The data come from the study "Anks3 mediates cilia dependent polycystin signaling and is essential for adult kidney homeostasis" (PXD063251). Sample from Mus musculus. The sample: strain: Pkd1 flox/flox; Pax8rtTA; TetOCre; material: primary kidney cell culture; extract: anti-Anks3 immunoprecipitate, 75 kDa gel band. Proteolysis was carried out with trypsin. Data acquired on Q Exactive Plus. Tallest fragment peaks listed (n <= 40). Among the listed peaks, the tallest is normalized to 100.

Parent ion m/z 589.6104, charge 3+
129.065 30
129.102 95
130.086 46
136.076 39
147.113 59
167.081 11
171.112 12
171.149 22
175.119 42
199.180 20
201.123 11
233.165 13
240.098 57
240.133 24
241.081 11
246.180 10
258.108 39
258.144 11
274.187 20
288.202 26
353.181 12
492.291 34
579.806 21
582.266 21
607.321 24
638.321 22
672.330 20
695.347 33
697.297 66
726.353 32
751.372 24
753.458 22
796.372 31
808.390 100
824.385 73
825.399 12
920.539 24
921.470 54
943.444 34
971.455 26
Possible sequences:
1. ARPPSEGEFVDC[+57.0215]FQK: 0.99
Modifications: carbamidomethylation on C12 | Calculated mass: 1765.8094 Da | Precursor mass error: +0.0 ppm | Intensity explained: 40% | Protein match: Epidermal growth factor receptor kinase substrate 8-like protein 2 (Eps8l2, Q99K30) | Protein positions: 309-323 | Order not shown by the fragments: A1-E6, C12-Q14
Fragment assignments:
129.065 30 ?
129.102 95 y(1)-18
130.086 46 y(1)-17
136.076 39 ?
147.113 59 y(1)
167.081 11 ?
171.112 12 ?
171.149 22 ?
175.119 42 ?
199.180 20 ?
201.123 11 ?
233.165 13 ?
240.098 57 ?
240.133 24 ?
241.081 11 ?
246.180 10 ?
258.108 39 ?
258.144 11 y(2)-17
274.187 20 ?
288.202 26 ?
353.181 12 ?
492.291 34 ?
579.806 21 ?
582.266 21 y(4)
607.321 24 ?
638.321 22 b(6)
672.330 20 ?
695.347 33 b(7)
697.297 66 y(5)
726.353 32 ?
751.372 24 ?
753.458 22 ?
796.372 31 y(6)
808.390 100 ?
824.385 73 b(8)
825.399 12 ?
920.539 24 ?
921.470 54 ?
943.444 34 y(7)
971.455 26 b(9)